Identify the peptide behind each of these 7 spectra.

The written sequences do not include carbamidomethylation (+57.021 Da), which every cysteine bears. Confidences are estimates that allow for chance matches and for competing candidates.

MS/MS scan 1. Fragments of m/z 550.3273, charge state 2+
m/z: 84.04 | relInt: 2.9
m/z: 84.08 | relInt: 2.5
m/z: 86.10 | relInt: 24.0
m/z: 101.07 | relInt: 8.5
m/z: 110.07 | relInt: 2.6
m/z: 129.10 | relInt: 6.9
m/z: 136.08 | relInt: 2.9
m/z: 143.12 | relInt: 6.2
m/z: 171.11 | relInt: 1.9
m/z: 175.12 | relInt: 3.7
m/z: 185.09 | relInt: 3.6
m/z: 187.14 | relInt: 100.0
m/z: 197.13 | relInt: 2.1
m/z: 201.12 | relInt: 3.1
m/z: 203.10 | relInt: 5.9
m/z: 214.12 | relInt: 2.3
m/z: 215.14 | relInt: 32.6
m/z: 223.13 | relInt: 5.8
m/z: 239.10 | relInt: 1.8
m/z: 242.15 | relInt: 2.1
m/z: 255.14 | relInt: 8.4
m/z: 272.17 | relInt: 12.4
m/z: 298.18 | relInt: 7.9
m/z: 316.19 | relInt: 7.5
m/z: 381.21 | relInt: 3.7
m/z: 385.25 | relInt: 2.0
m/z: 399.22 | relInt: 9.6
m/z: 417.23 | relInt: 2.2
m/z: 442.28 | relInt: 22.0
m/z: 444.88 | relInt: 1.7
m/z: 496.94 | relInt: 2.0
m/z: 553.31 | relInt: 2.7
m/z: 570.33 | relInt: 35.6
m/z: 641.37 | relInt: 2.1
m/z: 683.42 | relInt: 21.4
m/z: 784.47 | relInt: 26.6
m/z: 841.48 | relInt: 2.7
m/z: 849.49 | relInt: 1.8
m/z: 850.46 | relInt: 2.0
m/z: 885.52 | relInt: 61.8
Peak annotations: 175.12 y1; 272.17 y2; 385.25 y3; 442.28 y4; 570.33 y5; 683.42 y6; 784.47 y7; 885.52 y8; 215.14 b2; 316.19 b3; 417.23 b4; 255.14 y2-NH3; 553.31 y5-NH3; 197.13 b2-H2O; 298.18 b3-H2O; 399.22 b4-H2O; 187.14 a2; 143.12 internal GL-CO; 171.11 internal GL; 185.09 internal TT-H2O; 203.10 internal TT; 242.15 internal IQ; 84.04 imm. Q-NH3; 86.10 imm. L/I; 101.07 imm. Q
Best hit: TLTTIQGLPR (99%)
Molecular formula: C48H86N14O15
Neutral mass: 1098.640 Da

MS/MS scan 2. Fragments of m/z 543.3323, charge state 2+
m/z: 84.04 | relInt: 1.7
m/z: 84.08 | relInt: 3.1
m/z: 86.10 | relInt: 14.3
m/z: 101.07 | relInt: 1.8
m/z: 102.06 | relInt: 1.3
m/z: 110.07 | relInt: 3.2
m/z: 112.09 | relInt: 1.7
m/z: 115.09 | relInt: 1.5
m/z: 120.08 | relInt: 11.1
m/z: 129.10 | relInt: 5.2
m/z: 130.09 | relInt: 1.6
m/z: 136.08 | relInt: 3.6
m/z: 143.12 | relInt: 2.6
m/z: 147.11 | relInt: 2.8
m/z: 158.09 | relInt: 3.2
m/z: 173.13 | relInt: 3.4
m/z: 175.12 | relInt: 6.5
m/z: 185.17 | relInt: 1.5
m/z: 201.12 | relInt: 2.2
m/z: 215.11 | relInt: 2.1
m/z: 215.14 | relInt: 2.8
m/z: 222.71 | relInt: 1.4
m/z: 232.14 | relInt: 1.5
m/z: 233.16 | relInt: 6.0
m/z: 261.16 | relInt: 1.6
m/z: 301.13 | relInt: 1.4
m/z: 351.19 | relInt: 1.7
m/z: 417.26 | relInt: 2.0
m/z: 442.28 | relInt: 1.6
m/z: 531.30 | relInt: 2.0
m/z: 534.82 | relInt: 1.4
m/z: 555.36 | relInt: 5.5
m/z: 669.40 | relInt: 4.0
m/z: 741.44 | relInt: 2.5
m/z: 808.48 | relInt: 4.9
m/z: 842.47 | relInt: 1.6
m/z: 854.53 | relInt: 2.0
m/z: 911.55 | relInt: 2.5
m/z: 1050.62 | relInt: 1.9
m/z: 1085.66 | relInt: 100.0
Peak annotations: 175.12 y1; 232.14 y2; 555.36 y5; 669.40 y6; 261.16 b2; 417.26 b3; 531.30 b4; 741.44 b6; 911.55 b8; 158.09 y1-NH3; 215.11 y2-NH3; 808.48 y7-NH3; 233.16 a2; 534.82 precursor-NH3 2+; 1085.66 precursor; 86.10 imm. L/I; 112.09 imm. R-NH3; 120.08 imm. F
Best hit: FIRNPLLGR (99%)
Molecular formula: C50H84N16O11
Neutral mass: 1084.650 Da

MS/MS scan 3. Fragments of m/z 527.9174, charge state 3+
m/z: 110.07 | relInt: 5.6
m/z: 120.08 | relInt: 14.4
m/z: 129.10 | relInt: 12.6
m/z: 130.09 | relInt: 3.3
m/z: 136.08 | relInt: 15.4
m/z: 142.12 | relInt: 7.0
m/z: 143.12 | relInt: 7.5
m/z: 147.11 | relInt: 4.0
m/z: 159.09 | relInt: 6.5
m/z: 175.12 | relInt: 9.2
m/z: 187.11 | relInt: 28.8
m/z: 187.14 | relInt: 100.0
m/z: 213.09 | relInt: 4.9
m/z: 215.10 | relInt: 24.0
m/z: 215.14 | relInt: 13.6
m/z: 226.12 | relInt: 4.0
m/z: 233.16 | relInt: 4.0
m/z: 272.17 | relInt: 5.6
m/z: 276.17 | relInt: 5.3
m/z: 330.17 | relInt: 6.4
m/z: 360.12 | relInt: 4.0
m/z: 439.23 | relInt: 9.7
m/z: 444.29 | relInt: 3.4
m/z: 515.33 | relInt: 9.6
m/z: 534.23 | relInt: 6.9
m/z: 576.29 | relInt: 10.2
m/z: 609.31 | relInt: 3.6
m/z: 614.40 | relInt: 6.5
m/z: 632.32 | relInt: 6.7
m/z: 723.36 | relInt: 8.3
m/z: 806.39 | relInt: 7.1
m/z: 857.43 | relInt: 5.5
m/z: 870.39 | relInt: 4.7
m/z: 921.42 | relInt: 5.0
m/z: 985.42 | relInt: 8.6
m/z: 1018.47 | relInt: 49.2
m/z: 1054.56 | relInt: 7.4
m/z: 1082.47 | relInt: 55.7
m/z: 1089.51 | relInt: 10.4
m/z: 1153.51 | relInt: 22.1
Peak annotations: 175.12 y1; 276.17 y2; 439.23 y3; 576.29 y4; 723.36 y5; 870.39 y6; 985.42 y7; 1082.47 y8; 1153.51 y9; 215.14 b2; 330.17 b3; 806.39 y6-CH4SO; 921.42 y7-CH4SO; 1018.47 y8-CH4SO; 1089.51 y9-CH4SO; 187.14 a2; 187.11 internal DV-CO; 213.09 internal PD; 215.10 internal DV; 360.12 internal PDM[Oxidation]; 110.07 imm. H; 120.08 imm. F; 136.08 imm. Y
Best hit: TIDVAPDM[Oxidation]FHYTR (99%)
Molecular formula: C70H104N18O22S
Neutral mass: 1580.730 Da

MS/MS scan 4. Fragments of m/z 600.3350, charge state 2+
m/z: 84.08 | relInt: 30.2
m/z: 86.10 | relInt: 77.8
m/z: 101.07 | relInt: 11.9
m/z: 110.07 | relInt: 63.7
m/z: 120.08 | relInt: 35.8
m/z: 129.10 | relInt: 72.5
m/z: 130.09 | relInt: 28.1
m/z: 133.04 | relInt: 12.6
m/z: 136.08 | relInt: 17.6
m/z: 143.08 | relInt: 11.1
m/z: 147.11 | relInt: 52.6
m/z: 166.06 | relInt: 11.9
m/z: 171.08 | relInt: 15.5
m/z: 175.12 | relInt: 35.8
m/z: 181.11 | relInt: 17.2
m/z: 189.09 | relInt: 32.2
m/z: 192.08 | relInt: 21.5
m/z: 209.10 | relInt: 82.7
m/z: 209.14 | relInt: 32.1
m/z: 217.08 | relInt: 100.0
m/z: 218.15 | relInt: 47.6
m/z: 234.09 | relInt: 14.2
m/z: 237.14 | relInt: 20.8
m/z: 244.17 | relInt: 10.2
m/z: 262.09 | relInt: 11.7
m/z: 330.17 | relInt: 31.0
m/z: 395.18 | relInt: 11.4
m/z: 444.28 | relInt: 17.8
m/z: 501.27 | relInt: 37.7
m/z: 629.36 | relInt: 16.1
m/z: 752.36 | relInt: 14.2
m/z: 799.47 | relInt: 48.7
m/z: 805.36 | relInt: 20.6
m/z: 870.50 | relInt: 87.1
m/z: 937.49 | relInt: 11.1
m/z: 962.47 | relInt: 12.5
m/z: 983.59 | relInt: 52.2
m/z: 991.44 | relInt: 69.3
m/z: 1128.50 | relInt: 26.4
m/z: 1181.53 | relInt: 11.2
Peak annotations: 147.11 y1; 218.15 y2; 501.27 y5; 629.36 y6; 799.47 y8; 870.50 y9; 983.59 y10; 217.08 b2; 330.17 b3; 129.10 y1-H2O; 130.09 y1-NH3; 189.09 a2; 84.08 imm. K-NH3; 86.10 imm. L/I
Best hit: SEIAGLKGPEAK (99%)
Molecular formula: C52H90N14O18
Neutral mass: 1198.655 Da

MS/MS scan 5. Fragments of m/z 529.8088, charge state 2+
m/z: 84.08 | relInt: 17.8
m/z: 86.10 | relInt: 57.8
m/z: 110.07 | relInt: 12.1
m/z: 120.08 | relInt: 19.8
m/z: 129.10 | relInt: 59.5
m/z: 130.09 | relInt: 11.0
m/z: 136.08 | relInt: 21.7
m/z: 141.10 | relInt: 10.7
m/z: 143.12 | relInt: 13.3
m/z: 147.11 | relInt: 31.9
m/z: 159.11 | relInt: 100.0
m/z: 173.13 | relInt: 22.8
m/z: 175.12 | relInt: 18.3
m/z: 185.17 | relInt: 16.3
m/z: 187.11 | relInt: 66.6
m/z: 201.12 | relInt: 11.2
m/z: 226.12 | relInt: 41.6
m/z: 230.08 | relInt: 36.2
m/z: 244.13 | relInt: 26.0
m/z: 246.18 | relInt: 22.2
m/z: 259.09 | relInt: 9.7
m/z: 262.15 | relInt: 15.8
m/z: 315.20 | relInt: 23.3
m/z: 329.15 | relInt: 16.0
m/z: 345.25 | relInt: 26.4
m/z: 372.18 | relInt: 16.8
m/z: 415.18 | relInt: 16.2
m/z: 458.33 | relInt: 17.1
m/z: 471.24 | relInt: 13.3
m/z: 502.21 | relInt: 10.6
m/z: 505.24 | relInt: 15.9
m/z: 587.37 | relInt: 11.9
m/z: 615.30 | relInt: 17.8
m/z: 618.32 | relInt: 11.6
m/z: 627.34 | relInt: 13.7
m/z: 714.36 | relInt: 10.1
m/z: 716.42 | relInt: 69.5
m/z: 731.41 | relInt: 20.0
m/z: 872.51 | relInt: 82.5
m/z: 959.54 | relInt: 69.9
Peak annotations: 147.11 y1; 246.18 y2; 345.25 y3; 458.33 y4; 587.37 y5; 716.42 y6; 872.51 y8; 959.54 y9; 187.11 b2; 244.13 b3; 714.36 b7; 129.10 y1-H2O; 130.09 y1-NH3; 226.12 b3-H2O; 159.11 a2; 259.09 internal EE; 372.18 internal EEI; 415.18 internal GVEE; 471.24 internal VEEI; 84.08 imm. K-NH3; 86.10 imm. L/I
Best hit: VSGVEEIVVK (99%)
Molecular formula: C47H83N11O16
Neutral mass: 1057.603 Da

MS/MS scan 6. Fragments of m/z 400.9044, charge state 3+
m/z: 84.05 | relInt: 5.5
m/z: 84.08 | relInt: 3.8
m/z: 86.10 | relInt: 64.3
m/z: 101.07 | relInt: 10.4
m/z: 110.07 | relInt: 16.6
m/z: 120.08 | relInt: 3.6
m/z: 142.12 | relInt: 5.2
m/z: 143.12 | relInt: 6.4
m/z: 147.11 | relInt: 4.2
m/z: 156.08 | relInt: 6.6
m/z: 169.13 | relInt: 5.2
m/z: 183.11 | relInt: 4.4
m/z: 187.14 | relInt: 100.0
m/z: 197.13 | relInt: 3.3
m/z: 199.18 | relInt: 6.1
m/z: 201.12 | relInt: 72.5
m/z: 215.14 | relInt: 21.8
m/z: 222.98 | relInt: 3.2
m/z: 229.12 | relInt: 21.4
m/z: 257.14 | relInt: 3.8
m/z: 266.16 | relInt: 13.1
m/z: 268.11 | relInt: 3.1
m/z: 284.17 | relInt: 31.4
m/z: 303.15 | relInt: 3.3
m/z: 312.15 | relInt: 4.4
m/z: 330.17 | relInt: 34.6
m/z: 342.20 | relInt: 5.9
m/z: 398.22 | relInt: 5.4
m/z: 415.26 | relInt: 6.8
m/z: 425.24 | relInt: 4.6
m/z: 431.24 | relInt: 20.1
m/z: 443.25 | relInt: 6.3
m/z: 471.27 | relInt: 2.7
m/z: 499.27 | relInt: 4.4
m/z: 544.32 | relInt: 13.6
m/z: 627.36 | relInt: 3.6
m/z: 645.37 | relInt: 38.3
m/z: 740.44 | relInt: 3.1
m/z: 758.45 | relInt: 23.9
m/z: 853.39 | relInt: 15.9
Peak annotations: 147.11 y1; 284.17 y2; 431.24 y3; 544.32 y4; 645.37 y5; 758.45 y6; 215.14 b2; 330.17 b3; 443.25 b4; 266.16 y2-H2O; 627.36 y5-H2O; 740.44 y6-H2O; 197.13 b2-H2O; 312.15 b3-H2O; 425.24 b4-H2O; 187.14 a2; 415.26 a4; 201.12 internal LD-CO; 229.12 internal LD; 342.20 internal LDI; 398.22 internal LFH; 499.27 internal TLFH; 84.08 imm. K-NH3; 86.10 imm. L/I; 110.07 imm. H; 120.08 imm. F
Best hit: TLDIITLFHK (99%)
Molecular formula: C57H93N13O15
Neutral mass: 1199.691 Da

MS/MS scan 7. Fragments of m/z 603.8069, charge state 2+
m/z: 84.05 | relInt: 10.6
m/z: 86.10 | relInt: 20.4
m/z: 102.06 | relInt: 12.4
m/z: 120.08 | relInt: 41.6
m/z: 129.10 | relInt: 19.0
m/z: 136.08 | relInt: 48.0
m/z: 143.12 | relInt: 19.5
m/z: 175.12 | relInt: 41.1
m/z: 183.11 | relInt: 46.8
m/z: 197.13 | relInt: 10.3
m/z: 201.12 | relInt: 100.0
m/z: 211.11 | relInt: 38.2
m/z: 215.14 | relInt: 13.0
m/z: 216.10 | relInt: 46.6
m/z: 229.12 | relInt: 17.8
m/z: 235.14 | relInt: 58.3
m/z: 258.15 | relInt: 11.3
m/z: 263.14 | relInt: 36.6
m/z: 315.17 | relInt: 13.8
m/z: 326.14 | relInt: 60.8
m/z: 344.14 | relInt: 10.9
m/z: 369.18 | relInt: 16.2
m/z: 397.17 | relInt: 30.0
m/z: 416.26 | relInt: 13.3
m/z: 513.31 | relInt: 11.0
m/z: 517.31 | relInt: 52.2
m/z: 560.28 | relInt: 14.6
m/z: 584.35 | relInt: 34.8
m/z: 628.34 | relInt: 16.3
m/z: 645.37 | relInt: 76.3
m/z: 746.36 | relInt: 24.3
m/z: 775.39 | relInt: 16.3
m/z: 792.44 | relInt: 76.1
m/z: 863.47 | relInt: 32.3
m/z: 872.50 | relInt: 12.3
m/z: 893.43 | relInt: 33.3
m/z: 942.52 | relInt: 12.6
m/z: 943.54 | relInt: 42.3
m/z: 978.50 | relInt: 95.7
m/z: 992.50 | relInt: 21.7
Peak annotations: 175.12 y1; 416.26 y3; 517.31 y4; 645.37 y5; 792.44 y6; 863.47 y7; 978.50 y8; 229.12 b2; 344.14 b3; 628.34 y5-NH3; 211.11 b2-H2O; 326.14 b3-H2O; 397.17 b4-H2O; 102.06 a1; 201.12 a2; 84.05 imm. E-H2O; 86.10 imm. L/I; 120.08 imm. F
Best hit: EVDAFQTQLR (99%)
Molecular formula: C52H83N15O18
Neutral mass: 1205.599 Da

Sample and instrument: The analysed material came from Verticillium dahliae JR2. The study tests whether the clock proteins Frq and Frh of the plant pathogenic fungus Verticillium dahliae form a complex, and whether this depends on arginine 806 of Frh. GFP pull-downs from strains expressing Frh-GFP or Frh(R806H)-GFP were compared with a wild-type control carrying free GFP, in three biological replicates. Enzymatic digestion was performed using trypsin. Tandem mass spectra were obtained on Q Exactive HF. The software merged each recognised isotope cluster into one peak at charge 1.